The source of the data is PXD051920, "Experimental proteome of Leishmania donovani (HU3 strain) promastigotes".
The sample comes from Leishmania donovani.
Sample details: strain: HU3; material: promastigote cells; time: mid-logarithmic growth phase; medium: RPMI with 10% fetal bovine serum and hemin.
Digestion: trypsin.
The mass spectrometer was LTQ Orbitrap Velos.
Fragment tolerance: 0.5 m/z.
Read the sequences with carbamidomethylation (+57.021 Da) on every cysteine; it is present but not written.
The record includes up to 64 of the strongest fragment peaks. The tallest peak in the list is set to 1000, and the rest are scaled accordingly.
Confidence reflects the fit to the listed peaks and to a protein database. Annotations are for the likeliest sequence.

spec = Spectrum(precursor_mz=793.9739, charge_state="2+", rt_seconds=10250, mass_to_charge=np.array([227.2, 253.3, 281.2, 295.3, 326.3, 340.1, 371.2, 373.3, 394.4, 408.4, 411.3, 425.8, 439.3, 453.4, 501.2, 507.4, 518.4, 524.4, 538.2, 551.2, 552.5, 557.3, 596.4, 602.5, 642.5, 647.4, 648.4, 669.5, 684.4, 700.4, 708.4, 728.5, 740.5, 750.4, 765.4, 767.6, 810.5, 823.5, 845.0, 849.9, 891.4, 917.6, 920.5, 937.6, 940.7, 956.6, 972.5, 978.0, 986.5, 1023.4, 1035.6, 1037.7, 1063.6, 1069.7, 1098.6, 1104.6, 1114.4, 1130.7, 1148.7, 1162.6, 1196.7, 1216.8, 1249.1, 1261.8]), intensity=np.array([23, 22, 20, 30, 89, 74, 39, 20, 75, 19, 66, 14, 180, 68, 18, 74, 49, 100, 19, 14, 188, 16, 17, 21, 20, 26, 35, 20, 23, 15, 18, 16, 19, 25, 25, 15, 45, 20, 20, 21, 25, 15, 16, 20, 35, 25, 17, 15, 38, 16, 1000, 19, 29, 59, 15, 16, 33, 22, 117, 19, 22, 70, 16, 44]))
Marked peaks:
371.2	y3
518.4	y4
647.4	y5
810.5	y6
1035.6	y8
1148.7	y9
1261.8	y10
326.3	b3
439.3	b4
552.5	b5
940.7	b8
1069.7	b9
1216.8	b10
1130.7	y9-H2O
411.3	a4
524.4	a5
Possible sequences: {"VLLLLPQYEFPVR": "99%"}
Monoisotopic mass: 1585.9232 Da
Mass error: +6.3 ppm
Share of listed intensity explained: 64%
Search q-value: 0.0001
Measured neutral mass: 1585.933 Da
Stretches of unproven order: V1-L3, P6-Q7, P11-R13